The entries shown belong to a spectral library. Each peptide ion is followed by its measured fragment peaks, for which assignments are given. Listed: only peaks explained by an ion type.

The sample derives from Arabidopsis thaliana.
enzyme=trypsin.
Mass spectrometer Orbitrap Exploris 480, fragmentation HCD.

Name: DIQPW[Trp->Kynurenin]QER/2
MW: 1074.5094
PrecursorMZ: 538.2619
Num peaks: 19
158.092 3 y1-NH3
175.119 21 y1
198.124 3 internal QP-CO
201.123 91 a2
226.118 3 internal QP
229.117 18 b2
258.108 3 internal QE
288.132 4 internal PW[Trp->Kynurenin]
304.160 6 y2
357.176 4 b3
360.173 6 y5^2
416.193 5 internal QPW[Trp->Kynurenin]
432.217 6 y3
605.268 9 y4-NH3
622.291 8 y4
702.320 5 y5-NH3
719.345 100 y5
830.381 12 y6-NH3
847.403 18 y6
Probability correct: 0.90

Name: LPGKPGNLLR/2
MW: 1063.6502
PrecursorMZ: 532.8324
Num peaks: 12
175.118 43 y1
183.149 13 a2
211.144 10 b2
283.176 33 internal PGK
288.202 4 y2
396.259 5 b4
399.249 5 y7^2
476.289 42 y9^2
572.345 4 y5
669.404 100 y6
854.519 22 y8
951.568 4 y9
Probability correct: 0.99

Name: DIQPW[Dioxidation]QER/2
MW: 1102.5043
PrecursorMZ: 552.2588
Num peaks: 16
158.092 3 y1-NH3
175.119 29 y1
201.123 93 a2
229.119 17 b2
304.161 5 y2
357.176 4 b3
374.171 4 y5^2
415.194 5 y3-NH3
429.199 18 y6-H2O^2
432.220 14 y3
650.290 6 y4
729.332 8 y5-H2O
730.323 3 y5-NH3
747.341 100 y5
858.376 9 y6-NH3
875.404 16 y6
Probability correct: 0.90